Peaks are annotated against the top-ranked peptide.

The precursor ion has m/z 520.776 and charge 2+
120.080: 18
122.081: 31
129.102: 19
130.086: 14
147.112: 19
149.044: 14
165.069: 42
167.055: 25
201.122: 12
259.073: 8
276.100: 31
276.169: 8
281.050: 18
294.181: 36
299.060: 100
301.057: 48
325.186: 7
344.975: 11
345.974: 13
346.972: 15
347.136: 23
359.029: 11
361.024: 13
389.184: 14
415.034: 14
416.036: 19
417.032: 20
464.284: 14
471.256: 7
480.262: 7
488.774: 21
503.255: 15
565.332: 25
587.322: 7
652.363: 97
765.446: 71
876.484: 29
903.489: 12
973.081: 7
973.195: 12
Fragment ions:
- y_1+ +K, 147.112
- y_2+ +F, 294.181
- y_4+ +GL, 464.284
- y_5+ +T, 565.332
- y_6+ +S, 652.363
- y_7+ +L, 765.446
- b_2+ +M[Oxidation]Q, 276.100
- b_3+ +L, 389.184
- y_1-H2O+, 129.102
- y_1-NH3+, 130.086
- y_2-H2O+, 276.169
- y_8-NH3+, 876.484
- b_2-NH3+, 259.073
- b_3-CH4SO+, 325.186
- parent-CH4SO++, 488.774
- internal-LS, 201.122
- immonium F, 120.080
Candidates: {"M[Oxidation]QLSTGLFK": "99%"}
Modifications: oxidation on M1; Theoretical neutral mass: 1039.5372 Da; Explained intensity: 48%; Bonds covered: 6 of 8; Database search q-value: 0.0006; From protein: Dynein heavy chain (SS50377_15593, V6LJN2); Protein positions: 3176-3184; Order taken from the database: M1-Q2, G6-L7

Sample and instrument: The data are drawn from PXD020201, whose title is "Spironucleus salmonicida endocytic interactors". In terms of species, the sample is from Spironucleus salmonicida. Sample details: extract: native anti-HA co-immunoprecipitation eluate. Proteins were digested with trypsin. Acquisition was done on Orbitrap Fusion Lumos.